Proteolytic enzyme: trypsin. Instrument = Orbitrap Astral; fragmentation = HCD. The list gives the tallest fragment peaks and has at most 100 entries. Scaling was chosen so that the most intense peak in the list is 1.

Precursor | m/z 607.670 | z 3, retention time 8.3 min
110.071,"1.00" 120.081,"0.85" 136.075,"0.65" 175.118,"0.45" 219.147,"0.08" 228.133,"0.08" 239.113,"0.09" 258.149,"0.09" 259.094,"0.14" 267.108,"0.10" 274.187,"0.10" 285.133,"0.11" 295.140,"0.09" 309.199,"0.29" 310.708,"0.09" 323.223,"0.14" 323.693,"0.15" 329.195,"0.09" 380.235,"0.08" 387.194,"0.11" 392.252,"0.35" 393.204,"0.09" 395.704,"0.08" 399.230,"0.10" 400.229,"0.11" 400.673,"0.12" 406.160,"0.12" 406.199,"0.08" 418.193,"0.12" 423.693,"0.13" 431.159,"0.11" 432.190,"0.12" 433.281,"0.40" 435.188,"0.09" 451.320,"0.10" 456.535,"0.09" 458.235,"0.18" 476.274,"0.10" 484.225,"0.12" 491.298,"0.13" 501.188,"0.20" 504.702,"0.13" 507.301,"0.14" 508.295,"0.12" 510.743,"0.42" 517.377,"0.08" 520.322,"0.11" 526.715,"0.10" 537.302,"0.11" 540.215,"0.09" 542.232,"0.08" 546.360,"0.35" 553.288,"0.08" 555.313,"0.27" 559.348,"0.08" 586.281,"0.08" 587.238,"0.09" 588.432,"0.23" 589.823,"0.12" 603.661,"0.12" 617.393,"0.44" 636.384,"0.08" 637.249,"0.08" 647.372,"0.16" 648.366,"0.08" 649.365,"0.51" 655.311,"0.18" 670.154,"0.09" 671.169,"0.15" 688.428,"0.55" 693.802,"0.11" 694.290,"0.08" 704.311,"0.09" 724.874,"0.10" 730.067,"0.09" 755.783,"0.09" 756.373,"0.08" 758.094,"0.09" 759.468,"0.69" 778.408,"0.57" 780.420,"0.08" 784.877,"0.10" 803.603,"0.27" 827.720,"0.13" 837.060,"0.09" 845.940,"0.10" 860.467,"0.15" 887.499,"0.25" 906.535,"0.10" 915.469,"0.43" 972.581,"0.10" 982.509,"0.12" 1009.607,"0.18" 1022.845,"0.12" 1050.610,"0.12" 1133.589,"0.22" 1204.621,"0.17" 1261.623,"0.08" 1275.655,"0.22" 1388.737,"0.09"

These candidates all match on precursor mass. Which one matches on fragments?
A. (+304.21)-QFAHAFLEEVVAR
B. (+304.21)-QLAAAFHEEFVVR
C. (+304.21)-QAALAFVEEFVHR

B: (+304.21)-QLAAAFHEEFVVR. Totals of matched b and y ions: 3 for A, 18 for B and 9 for C.

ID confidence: 99%
Ions assigned:
- imm(H), 110.071
- imm(F), 120.081
- y1, 175.118
- int. HE-CO, 239.113
- int. EE, 259.094
- int. HE, 267.108
- y2, 274.187
- int. FH, 285.133
- int. EEF, 406.160
- b1, 433.281
- y7++, 458.235
- y4, 520.322
- b2, 546.360
- b3, 617.393
- y5, 649.365
- b4, 688.428
- b10++, 724.874
- b5, 759.468
- y6, 778.408
- b6, 906.535
- y7, 915.469
- y9, 1133.589
- y10, 1204.621
- y11, 1275.655
- y12, 1388.737